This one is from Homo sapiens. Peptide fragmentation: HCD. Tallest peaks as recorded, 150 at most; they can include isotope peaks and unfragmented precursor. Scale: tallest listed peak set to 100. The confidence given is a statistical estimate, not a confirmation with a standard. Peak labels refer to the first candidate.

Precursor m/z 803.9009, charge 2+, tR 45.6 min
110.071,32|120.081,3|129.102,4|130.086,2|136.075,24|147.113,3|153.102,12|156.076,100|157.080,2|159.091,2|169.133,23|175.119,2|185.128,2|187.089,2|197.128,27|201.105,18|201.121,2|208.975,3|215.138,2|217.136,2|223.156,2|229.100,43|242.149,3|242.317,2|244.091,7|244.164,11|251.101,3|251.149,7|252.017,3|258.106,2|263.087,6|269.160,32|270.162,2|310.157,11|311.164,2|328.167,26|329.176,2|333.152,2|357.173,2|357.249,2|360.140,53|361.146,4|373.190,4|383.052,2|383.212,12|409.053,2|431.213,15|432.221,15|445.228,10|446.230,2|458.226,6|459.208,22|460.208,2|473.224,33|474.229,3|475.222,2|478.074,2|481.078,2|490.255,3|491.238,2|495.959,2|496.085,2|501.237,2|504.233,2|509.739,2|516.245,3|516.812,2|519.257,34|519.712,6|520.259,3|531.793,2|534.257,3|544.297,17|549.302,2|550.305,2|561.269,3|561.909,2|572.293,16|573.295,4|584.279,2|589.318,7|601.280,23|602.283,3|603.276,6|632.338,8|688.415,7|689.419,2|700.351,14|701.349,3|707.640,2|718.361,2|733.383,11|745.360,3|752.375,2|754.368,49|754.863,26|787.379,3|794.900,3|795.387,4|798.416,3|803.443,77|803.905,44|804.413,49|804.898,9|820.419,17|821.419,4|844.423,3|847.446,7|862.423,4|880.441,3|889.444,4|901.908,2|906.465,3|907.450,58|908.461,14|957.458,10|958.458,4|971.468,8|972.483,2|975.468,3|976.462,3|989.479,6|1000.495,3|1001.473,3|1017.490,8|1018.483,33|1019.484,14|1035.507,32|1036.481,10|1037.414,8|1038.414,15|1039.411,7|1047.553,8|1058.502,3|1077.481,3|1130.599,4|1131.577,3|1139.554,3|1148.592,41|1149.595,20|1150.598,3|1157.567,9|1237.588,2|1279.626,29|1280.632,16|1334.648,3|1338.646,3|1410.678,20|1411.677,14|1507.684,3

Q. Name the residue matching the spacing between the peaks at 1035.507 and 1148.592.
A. Measured gap 113.085 versus residue mass 113.084: a match to leucine or isoleucine (L/I).

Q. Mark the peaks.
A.
110.071 immonium H
136.075 immonium Y
156.076 y1
157.080 y1 isotope
169.133 a2
197.128 b2
201.105 internal-PM-CO
201.121 internal-IS
215.138 internal-TI
229.100 internal-PM
242.149 internal-LQ
251.101 internal-SY
251.149 y2-H2O
263.087 internal-MM
269.160 y2
270.162 y2 isotope
310.157 b3-H2O
328.167 b3
360.140 internal-PMM
361.146 internal-PMM isotope
373.190 internal-MLQ
431.213 a4
445.228 y8-H2O^2+
459.208 b4
460.208 b4 isotope
473.224 internal-PMML
474.229 internal-PMML isotope
501.237 y4-H2O
504.233 internal-MMLQ
509.739 y9-NH3^2+
519.257 y4
520.259 y4 isotope
544.297 a5
572.293 b5
573.295 b5 isotope
601.280 internal-PMMLQ
602.283 internal-PMMLQ isotope
632.338 y5
700.351 b6
701.349 b6 isotope
733.383 y6
745.360 y13-H2O^2+
754.368 y13^2+
754.863 y13^2+ isotope
787.379 b7
794.900 precursor-H2O^2+
795.387 precursor-NH3^2+
803.905 precursor^2+
804.413 precursor^2+ isotope
820.419 y7
821.419 y7 isotope
889.444 y8-H2O
907.450 y8
908.461 y8 isotope
957.458 b9-H2O
958.458 b9-H2O isotope
975.468 b9
1017.490 y9-H2O
1018.483 y9-NH3
1019.484 y9-NH3 isotope
1035.507 y9
1131.577 y10-NH3
1148.592 y10
1149.595 y10 isotope
1150.598 y10 2nd isotope
1157.567 b11-H2O
1279.626 y11
1280.632 y11 isotope
1338.646 b12
1410.678 y12
1411.677 y12 isotope

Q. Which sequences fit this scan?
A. VPMMLQSSTISYLH [secure]

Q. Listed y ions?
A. y1, y2, y4, y5, y6, y7, y8, y9, y10, y11, y12 and y13.

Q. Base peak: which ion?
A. m/z 156.076 corresponds to y1, i.e. the last residue (H), charge 1+.

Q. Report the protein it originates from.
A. Corticosteroid-binding globulin (SERPINA6, P08185), residues 231 to 244.

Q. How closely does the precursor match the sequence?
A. That is an error of -1.4 ppm, since the calculated m/z is 803.9020.